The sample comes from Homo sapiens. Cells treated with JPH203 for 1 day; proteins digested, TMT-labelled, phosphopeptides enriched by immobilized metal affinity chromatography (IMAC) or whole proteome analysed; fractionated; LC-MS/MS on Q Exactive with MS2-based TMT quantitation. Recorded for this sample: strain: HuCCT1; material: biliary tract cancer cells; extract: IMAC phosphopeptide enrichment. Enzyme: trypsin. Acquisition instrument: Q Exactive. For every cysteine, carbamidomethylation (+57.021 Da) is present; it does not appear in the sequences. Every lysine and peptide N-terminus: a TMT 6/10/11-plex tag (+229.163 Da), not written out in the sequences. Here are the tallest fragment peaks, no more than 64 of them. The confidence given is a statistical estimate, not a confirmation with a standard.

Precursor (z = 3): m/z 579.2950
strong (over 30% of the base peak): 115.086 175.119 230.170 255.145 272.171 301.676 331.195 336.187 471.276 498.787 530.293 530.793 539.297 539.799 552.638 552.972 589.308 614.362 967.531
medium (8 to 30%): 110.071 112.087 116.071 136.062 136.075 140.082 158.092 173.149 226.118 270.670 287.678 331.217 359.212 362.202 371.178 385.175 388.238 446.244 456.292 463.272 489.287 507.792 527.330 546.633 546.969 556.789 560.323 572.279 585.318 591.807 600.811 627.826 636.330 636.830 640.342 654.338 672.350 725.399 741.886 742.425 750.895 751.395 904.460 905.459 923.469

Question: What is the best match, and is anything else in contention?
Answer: ESRS[+79.9663]PQQSAALPR
Match confidence: high

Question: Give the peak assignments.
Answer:
mz,ion
112.09,imm. R-17
158.09,y1-17
175.12,y1
230.17,cleaved tag
255.15,y2-17
272.17,y2
301.68,b3(2+)
331.22,a1
336.19,b4-98(2+)
359.21,b1
385.18,b4(2+)
446.24,b2
456.29,y4
527.33,y5
546.63,precursor-98(3+)
546.97,precursor-98(3+) isotope
585.32,b3-17
591.81,b9-98(2+)
614.36,y6
640.34,y12-98(2+)
725.40,y7-17
742.43,y7
967.53,y9

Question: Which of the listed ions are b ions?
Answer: b1, b2, b3 and b4.

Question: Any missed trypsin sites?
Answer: 1 altogether: after R3.

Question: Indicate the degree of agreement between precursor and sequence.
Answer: Theoretical m/z = 579.2945, thus error = +0.8 ppm.